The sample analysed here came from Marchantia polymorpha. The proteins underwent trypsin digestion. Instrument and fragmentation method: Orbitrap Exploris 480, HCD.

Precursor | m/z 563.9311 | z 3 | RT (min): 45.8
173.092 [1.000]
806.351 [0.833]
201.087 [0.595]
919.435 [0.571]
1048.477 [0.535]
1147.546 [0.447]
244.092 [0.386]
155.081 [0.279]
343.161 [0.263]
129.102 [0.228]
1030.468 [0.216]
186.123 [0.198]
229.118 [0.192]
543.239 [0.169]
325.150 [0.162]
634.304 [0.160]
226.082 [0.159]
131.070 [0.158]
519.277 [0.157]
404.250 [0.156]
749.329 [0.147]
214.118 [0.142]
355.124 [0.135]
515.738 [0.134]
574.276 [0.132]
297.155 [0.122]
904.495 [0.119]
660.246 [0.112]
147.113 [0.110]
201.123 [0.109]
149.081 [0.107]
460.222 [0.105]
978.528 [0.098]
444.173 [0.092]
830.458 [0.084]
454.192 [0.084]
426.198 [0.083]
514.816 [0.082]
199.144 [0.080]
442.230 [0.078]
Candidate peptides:
1. AEENVVELGDDDKEK, 0.99
Modifications: none
Theoretical neutral mass: 1688.7741 Da
Precursor mass error: -1.5 ppm
Share of listed intensity explained: 84%
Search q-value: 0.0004
Observed mass: 1688.771 Da
Peaks accounted for:
y1-18	129.102
y1	147.113
a2	173.092
int(NV-28)	186.123
int(VV)	199.144
b2	201.087
int(VE-28)	201.123
int(NV)	214.118
int(EN-18)	226.082
int(VE)	229.118
int(EN)	244.092
int(ENV-18)	325.150
int(ENV)	343.161
y3	404.250
int(ENVV)	442.230
b4	444.173
y8^2+	460.222
y9-18^2+	515.738
y4	519.277
b5	543.239
y10^2+	574.276
y5	634.304
y6	749.329
y7	806.351
y8	919.435
y9-18	1030.468
y9	1048.477
y10	1147.546